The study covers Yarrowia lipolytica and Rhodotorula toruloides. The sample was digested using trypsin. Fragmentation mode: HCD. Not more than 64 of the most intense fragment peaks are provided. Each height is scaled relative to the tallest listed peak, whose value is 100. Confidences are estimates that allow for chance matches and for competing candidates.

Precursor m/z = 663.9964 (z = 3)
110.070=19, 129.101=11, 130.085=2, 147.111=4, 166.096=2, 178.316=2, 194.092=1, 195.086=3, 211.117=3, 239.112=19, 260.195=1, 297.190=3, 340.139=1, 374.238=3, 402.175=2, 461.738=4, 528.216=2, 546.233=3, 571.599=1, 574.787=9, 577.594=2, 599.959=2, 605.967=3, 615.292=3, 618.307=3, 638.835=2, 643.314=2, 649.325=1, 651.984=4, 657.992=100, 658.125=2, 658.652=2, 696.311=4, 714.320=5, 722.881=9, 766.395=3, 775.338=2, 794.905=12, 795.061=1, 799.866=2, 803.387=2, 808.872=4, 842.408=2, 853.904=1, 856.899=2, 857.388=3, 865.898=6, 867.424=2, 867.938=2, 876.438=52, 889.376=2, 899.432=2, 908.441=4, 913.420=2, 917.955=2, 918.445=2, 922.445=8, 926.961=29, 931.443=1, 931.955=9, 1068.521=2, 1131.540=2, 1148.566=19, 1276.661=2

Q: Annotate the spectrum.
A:
imm(H) 110.070
y1-H2O 129.101
y1-NH3 130.085
y1 147.111
a2 211.117
b2 239.112
y2 260.195
internal-PAK 297.190
y3 374.238
b3 402.175
y7++ 461.738
b5-H2O 528.216
b5 546.233
y9++ 574.787
y16+++ 618.307
y10++ 638.835
p-H2O+++ 657.992
b7-H2O 696.311
b7 714.320
y12++ 722.881
y13++ 766.395
internal-PENRYD 775.338
y14++ 794.905
b14-H2O++ 799.866
b14++ 808.872
b8 842.408
b15-H2O++ 856.899
b15-NH3++ 857.388
b15++ 865.898
y15-H2O++ 867.424
y15++ 876.438
b16-H2O++ 913.420
y16-H2O++ 917.955
y16-NH3++ 918.445
b16++ 922.445
y16++ 926.961
b10 1068.521
y9-NH3 1131.540
y9 1148.566
y10 1276.661

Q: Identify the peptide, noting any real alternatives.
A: HTYGSPAKPENRYDNIK
Confidence: confident, 99%